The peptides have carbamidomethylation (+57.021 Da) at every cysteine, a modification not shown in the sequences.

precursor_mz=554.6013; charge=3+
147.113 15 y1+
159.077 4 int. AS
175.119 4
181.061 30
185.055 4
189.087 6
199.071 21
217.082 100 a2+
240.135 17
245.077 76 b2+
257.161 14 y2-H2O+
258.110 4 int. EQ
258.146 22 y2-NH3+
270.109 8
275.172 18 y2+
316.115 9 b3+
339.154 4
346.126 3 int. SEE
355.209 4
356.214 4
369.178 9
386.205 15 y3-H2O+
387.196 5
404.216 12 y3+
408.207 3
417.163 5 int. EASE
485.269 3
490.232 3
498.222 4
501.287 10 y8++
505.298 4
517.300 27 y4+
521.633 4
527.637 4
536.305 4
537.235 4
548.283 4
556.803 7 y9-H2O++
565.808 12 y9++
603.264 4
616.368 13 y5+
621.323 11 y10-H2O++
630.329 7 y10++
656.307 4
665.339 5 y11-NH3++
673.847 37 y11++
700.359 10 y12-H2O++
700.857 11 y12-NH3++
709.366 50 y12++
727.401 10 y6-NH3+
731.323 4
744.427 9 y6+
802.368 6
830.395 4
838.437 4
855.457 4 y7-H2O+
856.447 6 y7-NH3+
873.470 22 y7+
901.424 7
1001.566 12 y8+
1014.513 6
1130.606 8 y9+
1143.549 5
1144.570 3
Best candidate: DEASEEKEQVLEQK
Reliability: 99%
Also possible: -
PTMs: none; Calculated mass: 1660.7792 Da; Cleavages seen: 12 of 13; Protein match: Microtubule-associated protein 1A (Map1a, Q9QYR6); Order not fixed by the main ion series: D1-E2

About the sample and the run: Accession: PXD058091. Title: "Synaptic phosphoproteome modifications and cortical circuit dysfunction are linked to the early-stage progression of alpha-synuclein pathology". The analysed material came from Mus musculus. The sample: strain: C57; material: sensorimotor cortex homogenate; treatment: alpha-synuclein preformed fibrils; time: 3 months post-injection; extract: phosphopeptide enrichment (PolyMAC). Digestion was done with trypsin. MS instrument: Orbitrap Fusion Lumos | fragmentation: HCD.